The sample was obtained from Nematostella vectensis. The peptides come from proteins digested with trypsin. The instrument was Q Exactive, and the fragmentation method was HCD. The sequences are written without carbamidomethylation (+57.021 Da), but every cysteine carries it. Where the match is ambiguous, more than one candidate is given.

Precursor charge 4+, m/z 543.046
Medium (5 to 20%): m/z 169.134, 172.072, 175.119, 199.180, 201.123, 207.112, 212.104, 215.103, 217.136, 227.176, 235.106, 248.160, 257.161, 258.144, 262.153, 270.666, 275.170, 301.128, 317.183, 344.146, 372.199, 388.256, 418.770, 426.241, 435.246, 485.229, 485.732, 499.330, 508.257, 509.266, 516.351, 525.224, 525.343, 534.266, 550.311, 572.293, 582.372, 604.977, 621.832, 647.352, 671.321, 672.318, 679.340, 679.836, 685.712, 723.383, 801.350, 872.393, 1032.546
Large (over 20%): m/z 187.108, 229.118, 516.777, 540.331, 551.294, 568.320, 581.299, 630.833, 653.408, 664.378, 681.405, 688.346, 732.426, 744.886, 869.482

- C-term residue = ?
  The residue is lysine (K).

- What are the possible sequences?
  NTRPVLLDVEYHTDKLQK
Certainty: very strong
Close rivals: n/a

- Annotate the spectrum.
  187.108  internal DV-CO
199.180  internal LL-CO
201.123  internal LD-CO
215.103  internal DV
227.176  internal LL
229.118  internal LD
257.161  y2-H2O+
258.144  y2-NH3+
275.170  y2+
301.128  internal YH
344.146  internal DVE
372.199  b3+
388.256  y3+
426.241  y7-H2O++
435.246  y7++
516.351  y4+
516.777  y8++
550.311  b5-H2O+
551.294  b5-NH3+
568.320  b5+
572.293  y9-H2O++
581.299  y9++
621.832  y10-H2O++
630.833  y10++
653.408  a6+
664.378  b6-NH3+
679.340  y11-H2O++
679.836  y11-NH3++
681.405  b6+
685.712  y17+++
688.346  y11++
732.426  y6+
744.886  y12++
869.482  y7+
1032.546  y8+